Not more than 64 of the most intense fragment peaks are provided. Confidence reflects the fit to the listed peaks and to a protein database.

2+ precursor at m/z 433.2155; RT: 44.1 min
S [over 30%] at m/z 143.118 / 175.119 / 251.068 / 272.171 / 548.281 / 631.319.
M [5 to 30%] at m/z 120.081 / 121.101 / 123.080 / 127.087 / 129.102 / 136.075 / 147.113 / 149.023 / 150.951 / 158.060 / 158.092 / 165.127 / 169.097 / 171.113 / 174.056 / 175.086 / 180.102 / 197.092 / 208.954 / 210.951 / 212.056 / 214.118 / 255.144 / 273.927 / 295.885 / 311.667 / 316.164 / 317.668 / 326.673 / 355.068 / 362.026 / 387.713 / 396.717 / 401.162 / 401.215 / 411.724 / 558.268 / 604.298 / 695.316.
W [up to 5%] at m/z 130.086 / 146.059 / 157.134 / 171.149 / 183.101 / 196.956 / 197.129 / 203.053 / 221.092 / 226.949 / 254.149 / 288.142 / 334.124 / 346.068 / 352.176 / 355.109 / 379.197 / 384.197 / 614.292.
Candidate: GLM[Oxidation]FEPR (99%)
Molecular formula: C38H60N10O11S
Calculated mass: 864.4164 Da
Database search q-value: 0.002
Neutral mass: 864.416 Da
Order taken from the database: G1-L2
Fragment ions: 120.081 immonium F, 143.118 a2, 158.092 y1-17, 171.113 b2, 175.119 y1, 254.149 b3-64, 255.144 y2-17, 272.171 y2, 401.215 y3, 548.281 y4, 631.319 y5-64, 695.316 y5

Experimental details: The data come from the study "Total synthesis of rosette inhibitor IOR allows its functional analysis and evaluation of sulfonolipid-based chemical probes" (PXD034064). Digestion: trypsin.